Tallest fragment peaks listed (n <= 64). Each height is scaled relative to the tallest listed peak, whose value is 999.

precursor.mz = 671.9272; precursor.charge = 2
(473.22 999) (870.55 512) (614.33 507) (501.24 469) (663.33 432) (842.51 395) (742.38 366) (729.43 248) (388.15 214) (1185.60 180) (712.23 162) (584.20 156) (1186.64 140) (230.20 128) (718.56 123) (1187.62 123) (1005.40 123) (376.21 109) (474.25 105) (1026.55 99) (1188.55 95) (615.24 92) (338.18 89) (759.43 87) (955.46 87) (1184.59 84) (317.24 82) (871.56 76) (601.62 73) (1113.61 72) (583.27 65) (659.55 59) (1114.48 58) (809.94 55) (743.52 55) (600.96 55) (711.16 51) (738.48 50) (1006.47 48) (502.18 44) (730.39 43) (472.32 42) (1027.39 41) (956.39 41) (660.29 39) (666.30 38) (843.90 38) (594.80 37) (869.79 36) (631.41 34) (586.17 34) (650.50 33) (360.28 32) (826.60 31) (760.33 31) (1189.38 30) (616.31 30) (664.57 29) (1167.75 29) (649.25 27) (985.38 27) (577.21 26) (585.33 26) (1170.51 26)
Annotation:
y_1 +K[TMT6plex] 376.21
y_4 +QQP 729.43
y_5 +I 842.51
y_6 +L 955.46
y_7 +A 1026.55
b_1 +[TMT6plex]-S 317.24
b_2 +A 388.15
b_3 +L 501.24
b_4 +I 614.33
b_5 +Q 742.38
b_6 +Q 870.55
y_3-H2O 583.27
y_3-NH3 584.20
a_2 360.28
y_2 or a_3 473.22
precursor-H2O 2+ 663.33
b_3 13C 502.18
y_3-NH3 13C 585.33
b_4 13C 615.24
y_4 13C 730.39
b_5 13C 743.52
b_6 13C 871.56
y_6 13C 956.39
y_7 13C 1027.39
Leading candidate: [TMT6plex]-SALIQQPK[TMT6plex] 99%
Monoisotopic mass: 1341.8386 Da
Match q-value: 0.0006
Protein match: Peptidyl-glycine alpha-amidating monooxygenase (Pam, P97467)
Location: 375-382
Protein's organism: Mus musculus
Observed mass: 1341.840 Da

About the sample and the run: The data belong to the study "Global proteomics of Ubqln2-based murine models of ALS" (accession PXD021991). Organisms in this study: Homo sapiens and Mus musculus. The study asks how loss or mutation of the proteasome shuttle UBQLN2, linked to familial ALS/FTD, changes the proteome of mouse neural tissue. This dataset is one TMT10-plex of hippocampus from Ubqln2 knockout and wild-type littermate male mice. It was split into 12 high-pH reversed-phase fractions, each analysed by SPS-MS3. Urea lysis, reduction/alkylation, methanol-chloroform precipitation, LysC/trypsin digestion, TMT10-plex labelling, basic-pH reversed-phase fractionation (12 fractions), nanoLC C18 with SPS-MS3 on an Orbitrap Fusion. Recorded for this sample: material: hippocampus; tmt channels: Ubqln2 knockout and wild type littermates mixed; method: TMT10-plex SPS-MS3, Orbitrap Fusion; fraction: 2. Proteins were cut into peptides with trypsin. Frag. method: CID. Expect fragment mass errors of up to 0.5 m/z.